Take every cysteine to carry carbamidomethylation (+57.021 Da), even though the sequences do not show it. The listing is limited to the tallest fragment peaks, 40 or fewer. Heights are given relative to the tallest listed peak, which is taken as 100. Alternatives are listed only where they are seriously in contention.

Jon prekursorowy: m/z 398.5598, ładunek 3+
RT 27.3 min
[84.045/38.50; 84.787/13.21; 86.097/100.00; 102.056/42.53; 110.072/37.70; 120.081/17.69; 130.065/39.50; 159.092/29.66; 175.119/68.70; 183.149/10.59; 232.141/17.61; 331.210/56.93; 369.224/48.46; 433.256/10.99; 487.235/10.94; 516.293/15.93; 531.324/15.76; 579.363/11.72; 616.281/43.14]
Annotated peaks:
  175.12 y_1+ +R
  232.14 y_2+ +G
  331.21 y_3+ +V
  531.32 y_5+ +SL
  433.26 b_3+ +RLY
  516.29 b_4-H2O+
  84.05 Imm-E-H2O
  86.10 Imm-L/I
  102.06 Imm-E
Interpretation: RLYTESLVGR
Posterior probability: 99%
Modifications: none | Formula: C52H88N16O16 | Calculated mass: 1192.6564 Da | Bonds covered: 5 of 9 | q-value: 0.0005 | Order not fixed by the main ion series: R1-Y3, T4-E5, S6-L7

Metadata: Sampled organism(s): Microbacterium sp. Protease for the digest: trypsin. Instrument for these spectra: Q Exactive HF.